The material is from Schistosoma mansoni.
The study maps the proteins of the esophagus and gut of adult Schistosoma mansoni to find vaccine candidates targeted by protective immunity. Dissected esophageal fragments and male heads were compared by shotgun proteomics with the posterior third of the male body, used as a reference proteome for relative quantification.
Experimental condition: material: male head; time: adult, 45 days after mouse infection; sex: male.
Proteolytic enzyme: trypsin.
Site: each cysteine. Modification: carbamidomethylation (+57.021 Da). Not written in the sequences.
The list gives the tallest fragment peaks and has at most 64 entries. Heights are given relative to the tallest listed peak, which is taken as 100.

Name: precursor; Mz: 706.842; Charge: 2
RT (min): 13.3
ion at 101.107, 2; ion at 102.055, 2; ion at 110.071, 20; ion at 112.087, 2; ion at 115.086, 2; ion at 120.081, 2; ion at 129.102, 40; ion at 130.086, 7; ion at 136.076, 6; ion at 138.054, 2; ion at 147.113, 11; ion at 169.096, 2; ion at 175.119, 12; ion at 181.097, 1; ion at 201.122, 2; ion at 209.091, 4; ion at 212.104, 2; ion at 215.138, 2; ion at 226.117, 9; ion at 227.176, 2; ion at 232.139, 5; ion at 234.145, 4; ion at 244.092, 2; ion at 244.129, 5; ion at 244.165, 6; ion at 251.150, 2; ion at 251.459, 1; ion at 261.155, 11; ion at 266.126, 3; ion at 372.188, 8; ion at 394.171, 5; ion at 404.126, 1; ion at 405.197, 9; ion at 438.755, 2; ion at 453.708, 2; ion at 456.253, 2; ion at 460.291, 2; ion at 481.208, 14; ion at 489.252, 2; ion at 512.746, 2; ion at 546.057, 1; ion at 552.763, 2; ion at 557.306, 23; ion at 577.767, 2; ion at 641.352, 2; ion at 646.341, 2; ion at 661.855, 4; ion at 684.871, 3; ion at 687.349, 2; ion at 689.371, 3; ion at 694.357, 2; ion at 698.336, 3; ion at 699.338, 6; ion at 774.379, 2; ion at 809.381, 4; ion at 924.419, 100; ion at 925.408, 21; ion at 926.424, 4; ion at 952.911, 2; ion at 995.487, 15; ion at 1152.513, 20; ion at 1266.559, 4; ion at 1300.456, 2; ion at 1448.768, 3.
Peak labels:
147.113	y1 +K
261.155	y2 +N
557.306	b5
694.357	b6 +H
809.381	b7 +D
405.197	b7++
924.419	b8 +D
1152.513	b10 +VE
1266.559	b11 +N
129.102	y1-H2O
130.086	y1-NH3
244.129	y2-NH3
372.188	y3-H2O
453.708	b8-H2O++
698.336	p-NH3++
244.092	int EN
101.107	imm(K)
102.055	imm(E)
110.071	imm(H)
112.087	imm(R-NH3)
Sequence: RVVSN(+0.98)HDDVENK
Probability correct: 0.95
Modifications: deamidation on N5
Formula: C57H93N19O23
Calculated mass: 1411.6692 Da
Explained intensity: 61%
Cleavages seen: 6 of 11
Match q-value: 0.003